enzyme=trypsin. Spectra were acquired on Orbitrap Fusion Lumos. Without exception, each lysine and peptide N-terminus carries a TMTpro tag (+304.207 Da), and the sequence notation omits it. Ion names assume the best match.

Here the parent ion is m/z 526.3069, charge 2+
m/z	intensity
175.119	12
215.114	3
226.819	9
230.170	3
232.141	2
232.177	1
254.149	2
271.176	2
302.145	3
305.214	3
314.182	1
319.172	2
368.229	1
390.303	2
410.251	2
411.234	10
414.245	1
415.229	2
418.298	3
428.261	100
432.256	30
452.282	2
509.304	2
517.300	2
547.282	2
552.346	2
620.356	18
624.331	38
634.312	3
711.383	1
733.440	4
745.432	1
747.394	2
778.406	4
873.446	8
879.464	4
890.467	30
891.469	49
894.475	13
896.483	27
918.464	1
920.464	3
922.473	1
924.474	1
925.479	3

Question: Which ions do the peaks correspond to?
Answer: y1+ +R (175.119), y2+ +G (232.141), y3+ +S (319.172), y4+ +L (432.256), y5+ +D (547.282), y6+ +S (634.312), b1+ +I (418.298), b3+ +SD (620.356), b4+ +L (733.440), y2-NH3+ (215.114), y3-NH3+ (302.145), y4-H2O+ (414.245), y4-NH3+ (415.229), a1+ (390.303), prec-H2O++ (517.300), intact tag (305.214)

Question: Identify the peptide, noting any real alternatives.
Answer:
#1 ISDLSGR - near certain

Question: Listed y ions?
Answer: y1, y2, y3, y4, y5 and y6.

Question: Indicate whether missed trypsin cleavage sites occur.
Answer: No.

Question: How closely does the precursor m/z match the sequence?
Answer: Error in ppm: -0.2 (calculated m/z 526.3070).